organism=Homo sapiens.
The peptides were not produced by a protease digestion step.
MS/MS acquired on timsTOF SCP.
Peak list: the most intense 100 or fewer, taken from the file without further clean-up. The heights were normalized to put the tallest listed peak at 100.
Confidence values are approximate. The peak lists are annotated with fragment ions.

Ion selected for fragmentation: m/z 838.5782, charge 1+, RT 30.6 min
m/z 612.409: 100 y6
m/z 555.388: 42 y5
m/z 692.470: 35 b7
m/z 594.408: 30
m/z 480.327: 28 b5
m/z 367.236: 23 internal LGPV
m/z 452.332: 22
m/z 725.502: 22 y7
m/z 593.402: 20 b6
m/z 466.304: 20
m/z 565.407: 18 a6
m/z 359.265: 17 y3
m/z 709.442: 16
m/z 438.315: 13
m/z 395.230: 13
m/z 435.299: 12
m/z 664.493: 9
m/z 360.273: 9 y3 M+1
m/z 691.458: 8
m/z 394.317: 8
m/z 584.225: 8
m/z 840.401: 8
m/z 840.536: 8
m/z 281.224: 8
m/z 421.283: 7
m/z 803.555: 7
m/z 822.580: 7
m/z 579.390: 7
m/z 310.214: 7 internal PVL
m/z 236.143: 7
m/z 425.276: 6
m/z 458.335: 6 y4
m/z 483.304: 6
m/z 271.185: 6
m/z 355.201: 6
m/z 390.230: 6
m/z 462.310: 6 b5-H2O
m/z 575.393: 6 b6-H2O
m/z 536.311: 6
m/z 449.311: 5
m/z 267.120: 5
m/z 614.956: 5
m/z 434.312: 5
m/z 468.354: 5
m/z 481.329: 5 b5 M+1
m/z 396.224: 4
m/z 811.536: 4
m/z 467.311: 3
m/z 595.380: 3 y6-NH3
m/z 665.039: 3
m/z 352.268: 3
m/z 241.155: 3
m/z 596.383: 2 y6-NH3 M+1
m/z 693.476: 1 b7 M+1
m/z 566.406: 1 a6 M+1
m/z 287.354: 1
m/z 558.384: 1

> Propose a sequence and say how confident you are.
LLGPVLVK - confident

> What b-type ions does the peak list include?
b5, b6 and b7.

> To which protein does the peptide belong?
Prefoldin subunit 6 (PFDN6, O15212), residues 59 to 66.

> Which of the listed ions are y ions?
y3, y4, y5, y6 and y7.

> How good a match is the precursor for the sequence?
The m/z should be 838.5761 in theory, so the error is +2.6 ppm.